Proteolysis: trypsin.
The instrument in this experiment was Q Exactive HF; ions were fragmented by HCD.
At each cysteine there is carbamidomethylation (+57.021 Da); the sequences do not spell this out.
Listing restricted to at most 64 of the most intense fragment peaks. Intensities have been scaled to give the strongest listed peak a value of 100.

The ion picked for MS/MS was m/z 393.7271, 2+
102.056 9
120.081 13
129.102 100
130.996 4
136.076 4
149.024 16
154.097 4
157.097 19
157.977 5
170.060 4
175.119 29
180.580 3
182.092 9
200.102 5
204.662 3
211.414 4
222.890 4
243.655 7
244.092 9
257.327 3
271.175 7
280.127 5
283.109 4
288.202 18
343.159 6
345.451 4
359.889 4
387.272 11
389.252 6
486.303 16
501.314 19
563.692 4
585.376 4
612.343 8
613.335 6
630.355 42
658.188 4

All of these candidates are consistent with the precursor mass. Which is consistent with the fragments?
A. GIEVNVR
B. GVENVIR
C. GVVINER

The answer is GVENVIR, option B. Matching b and y ions: 2 for A, 6 for B and 4 for C.

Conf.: very high
Assigned peaks: {"102.056": "immonium E", "129.102": "a2", "157.097": "b2", "175.119": "y1", "244.092": "internal EN", "271.175": "y2-NH3", "288.202": "y2", "343.159": "internal VEN", "387.272": "y3", "501.314": "y4", "613.335": "y5-NH3", "630.355": "y5"}